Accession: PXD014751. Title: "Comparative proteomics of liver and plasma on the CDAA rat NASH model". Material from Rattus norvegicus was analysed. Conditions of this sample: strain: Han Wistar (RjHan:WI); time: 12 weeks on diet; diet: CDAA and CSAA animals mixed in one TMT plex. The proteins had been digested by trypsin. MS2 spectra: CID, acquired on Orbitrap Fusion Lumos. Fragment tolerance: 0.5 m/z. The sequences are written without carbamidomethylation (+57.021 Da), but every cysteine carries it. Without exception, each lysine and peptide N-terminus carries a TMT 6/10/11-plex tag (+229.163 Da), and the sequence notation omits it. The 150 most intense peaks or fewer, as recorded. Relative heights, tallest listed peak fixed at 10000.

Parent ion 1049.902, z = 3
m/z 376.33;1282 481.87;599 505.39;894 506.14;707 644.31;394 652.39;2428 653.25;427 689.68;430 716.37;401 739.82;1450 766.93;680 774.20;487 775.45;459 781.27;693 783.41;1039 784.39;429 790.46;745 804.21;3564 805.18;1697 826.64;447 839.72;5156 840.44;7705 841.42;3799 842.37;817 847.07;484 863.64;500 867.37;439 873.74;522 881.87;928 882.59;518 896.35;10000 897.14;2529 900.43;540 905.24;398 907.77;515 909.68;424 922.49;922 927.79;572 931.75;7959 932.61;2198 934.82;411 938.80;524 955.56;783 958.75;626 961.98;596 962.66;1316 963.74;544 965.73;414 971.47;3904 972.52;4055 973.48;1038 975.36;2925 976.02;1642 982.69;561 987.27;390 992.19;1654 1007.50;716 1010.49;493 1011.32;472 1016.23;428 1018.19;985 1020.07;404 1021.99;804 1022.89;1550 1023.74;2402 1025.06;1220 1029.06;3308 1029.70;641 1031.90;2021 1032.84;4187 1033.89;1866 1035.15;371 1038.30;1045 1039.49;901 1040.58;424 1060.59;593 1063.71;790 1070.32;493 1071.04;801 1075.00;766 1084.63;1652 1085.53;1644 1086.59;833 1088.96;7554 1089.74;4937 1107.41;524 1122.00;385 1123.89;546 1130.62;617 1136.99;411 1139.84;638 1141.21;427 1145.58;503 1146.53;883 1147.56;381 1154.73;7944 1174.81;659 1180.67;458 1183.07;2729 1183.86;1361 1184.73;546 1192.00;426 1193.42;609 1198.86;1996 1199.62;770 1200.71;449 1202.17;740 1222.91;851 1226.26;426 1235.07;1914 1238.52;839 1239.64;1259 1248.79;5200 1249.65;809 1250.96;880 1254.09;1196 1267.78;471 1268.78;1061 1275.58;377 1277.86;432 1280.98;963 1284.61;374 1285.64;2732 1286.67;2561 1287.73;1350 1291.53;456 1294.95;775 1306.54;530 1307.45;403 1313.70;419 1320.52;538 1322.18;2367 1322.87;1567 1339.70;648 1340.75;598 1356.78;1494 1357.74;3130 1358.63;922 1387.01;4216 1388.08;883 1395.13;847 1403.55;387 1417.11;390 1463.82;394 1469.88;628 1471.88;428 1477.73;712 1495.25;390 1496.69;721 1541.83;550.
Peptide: IYKVPSTETEALASN(deam)LMGMFEK - fair, 80%
Interpreted peaks: [(376.33, "y1"), (505.39, "y2"), (652.39, "y3"), (783.41, "y4"), (840.44, "y5"), (971.47, "y6"), (1084.63, "y7"), (1286.67, "y9"), (1357.74, "y10"), (1541.83, "y12"), (863.64, "b3"), (962.66, "b4"), (804.21, "b10++"), (839.72, "b11++"), (896.35, "b12++"), (931.75, "b13++"), (975.36, "b14++"), (1032.84, "b15++"), (1088.96, "b16++"), (1154.73, "b17++"), (1183.07, "b18++"), (1248.79, "b19++"), (1387.01, "b21++"), (1339.70, "y10-H2O"), (922.49, "b13-H2O++"), (1023.74, "b15-H2O++"), (1239.64, "b19-H2O++"), (1322.18, "b20++ or y20++"), (653.25, "y3 isotope"), (784.39, "y4 isotope"), (841.42, "y5 isotope"), (963.74, "b4 isotope"), (1287.73, "y9 isotope"), (1340.75, "y10-H2O isotope"), (1358.63, "y10 isotope")]